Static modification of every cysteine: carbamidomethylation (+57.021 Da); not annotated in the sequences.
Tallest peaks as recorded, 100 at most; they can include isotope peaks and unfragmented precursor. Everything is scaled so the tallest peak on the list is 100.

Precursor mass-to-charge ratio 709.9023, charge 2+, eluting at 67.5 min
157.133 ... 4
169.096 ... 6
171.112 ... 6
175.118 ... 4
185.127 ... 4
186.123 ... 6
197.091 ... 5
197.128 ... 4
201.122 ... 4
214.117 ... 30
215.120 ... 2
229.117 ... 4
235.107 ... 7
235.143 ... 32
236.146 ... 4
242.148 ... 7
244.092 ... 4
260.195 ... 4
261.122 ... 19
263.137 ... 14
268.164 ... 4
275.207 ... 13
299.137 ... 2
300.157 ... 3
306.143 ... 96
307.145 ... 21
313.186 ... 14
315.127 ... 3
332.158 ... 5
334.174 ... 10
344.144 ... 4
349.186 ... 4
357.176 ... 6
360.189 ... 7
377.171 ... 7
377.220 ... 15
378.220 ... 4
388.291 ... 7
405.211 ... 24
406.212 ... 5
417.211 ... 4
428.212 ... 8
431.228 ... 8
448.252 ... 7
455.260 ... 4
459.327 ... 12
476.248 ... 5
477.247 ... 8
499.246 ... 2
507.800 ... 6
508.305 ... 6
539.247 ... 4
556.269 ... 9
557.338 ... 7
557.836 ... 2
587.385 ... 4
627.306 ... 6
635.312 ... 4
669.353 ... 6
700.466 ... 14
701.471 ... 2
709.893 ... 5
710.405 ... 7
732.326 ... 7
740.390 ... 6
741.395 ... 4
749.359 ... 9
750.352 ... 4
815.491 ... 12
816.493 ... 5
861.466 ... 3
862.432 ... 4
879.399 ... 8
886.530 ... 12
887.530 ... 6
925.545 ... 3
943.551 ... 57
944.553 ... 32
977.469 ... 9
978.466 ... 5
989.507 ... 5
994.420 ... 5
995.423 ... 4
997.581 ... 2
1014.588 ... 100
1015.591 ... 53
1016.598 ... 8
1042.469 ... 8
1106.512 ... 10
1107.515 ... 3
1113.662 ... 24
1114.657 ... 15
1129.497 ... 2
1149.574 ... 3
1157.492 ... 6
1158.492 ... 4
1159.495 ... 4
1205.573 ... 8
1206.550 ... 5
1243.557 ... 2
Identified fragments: 275.21: y2+ +KK, 388.29: y3+ +L, 459.33: y4+ +A, 587.39: y5+ +Q, 700.47: y6+ +L, 815.49: y7+ +D, 886.53: y8+ +A, 943.55: y9+ +G, 1014.59: y10+ +A, 507.80: y10++, 1113.66: y11+ +V, 557.34: y11++, 306.14: b3+ +AAY, 405.21: b4+ +V, 476.25: b5+ +A, 925.55: y9-H2O+, 448.25: a5+, 157.13: internal AL-CO, 171.11: internal VA, 185.13: internal AL, 201.12: internal DL-CO, 229.12: internal DL, 235.11: internal AY, 235.14: internal YV-CO, 242.15: internal LQ, 244.09: internal GAD, 263.14: internal YV, 300.16: internal ADL, 313.19: internal LQA, 315.13: internal AGAD, 334.17: internal AYV, 357.18: internal DLQ, 428.21: internal ADLQ, 236.15: internal YV-CO isotope, 307.15: b3+ isotope, 406.21: b4+ isotope, 508.31: y10++ isotope, 557.84: y11++ isotope, 701.47: y6+ isotope, 816.49: y7+ isotope, 887.53: y8+ isotope, 944.55: y9+ isotope, 1015.59: y10+ isotope, 1016.60: y10+ 2nd isotope, 1114.66: y11+ isotope
Putative IDs:
1. AAYVAGADLQALKK (near certain)
Monoisotopic mass: 1417.7929 Da
Intensity explained: 68%
Bond coverage: 10 of 13

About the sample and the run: Enzyme: trypsin. Instrument: Q Exactive.